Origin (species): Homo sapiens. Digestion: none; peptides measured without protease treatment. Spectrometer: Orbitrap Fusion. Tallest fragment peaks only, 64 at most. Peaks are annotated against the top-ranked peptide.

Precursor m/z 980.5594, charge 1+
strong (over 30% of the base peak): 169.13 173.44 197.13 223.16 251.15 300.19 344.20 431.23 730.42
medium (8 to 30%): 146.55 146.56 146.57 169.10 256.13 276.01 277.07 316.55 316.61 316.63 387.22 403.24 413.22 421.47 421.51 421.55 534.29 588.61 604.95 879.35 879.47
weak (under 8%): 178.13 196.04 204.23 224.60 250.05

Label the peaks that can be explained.
300.19 [y3 +PAL]; 387.22 [y4 +S]; 534.29 [y5 +F]; 730.42 [y7 +PV]; 251.15 [b2 +HI]; 223.16 [a2]; 256.13 [SPA internal]; 344.20 [PVF internal]; 431.23 [PVFS internal]

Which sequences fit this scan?
HIPVFSPAL
Estimated confidence: 0.95

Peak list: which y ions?
y3, y4, y5 and y7.

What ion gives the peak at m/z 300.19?
The peak at m/z 300.19 comes from y3, that is, the last 3 residues (PAL), charge 1+.

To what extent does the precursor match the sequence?
theoretical_mz=980.5564; error=+3.1 ppm.

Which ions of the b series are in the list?
b2.